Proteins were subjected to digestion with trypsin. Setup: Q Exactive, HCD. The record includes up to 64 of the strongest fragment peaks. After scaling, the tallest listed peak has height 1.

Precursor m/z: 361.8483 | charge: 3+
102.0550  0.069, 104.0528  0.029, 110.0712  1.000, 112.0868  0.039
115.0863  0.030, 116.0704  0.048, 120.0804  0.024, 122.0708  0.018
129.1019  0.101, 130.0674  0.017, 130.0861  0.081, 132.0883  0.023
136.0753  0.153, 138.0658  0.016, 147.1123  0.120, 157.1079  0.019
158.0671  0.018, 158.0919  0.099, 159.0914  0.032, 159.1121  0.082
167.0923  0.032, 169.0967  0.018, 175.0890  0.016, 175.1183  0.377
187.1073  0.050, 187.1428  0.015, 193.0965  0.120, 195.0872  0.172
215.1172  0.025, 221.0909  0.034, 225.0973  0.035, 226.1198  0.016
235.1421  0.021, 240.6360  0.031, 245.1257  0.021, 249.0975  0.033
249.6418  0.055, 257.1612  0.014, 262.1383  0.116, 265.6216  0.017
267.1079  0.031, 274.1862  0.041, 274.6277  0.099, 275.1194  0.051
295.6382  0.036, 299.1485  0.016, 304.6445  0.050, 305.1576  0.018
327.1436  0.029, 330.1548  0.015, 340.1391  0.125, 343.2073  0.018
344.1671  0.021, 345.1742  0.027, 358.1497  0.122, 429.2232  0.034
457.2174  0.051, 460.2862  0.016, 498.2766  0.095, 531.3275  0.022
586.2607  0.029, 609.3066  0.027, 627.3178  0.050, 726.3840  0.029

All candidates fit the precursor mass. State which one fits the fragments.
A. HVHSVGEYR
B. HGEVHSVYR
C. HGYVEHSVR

Choice C, HGYVEHSVR.

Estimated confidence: 99%
Ion assignments:
immonium E	102.06
immonium H	110.07
immonium R-NH3	112.09
immonium Y	136.08
y1-H2O	157.11
y1-NH3	158.09
internal SV-CO	159.11
a2	167.09
internal SV-H2O	169.10
y1	175.12
internal SV	187.11
internal GY-CO	193.10
b2	195.09
internal GY	221.09
internal HS	225.10
y4-H2O(2+)	240.64
internal EH-H2O	249.10
y4(2+)	249.64
y2-NH3	257.16
internal EH	267.11
y2	274.19
y5-H2O(2+)	305.16
a3	330.15
b3-H2O	340.14
y3-H2O	343.21
b3	358.15
a4	429.22
b4	457.22
y4	498.28
b5	586.26
y5-H2O	609.31
y5	627.32
y6	726.38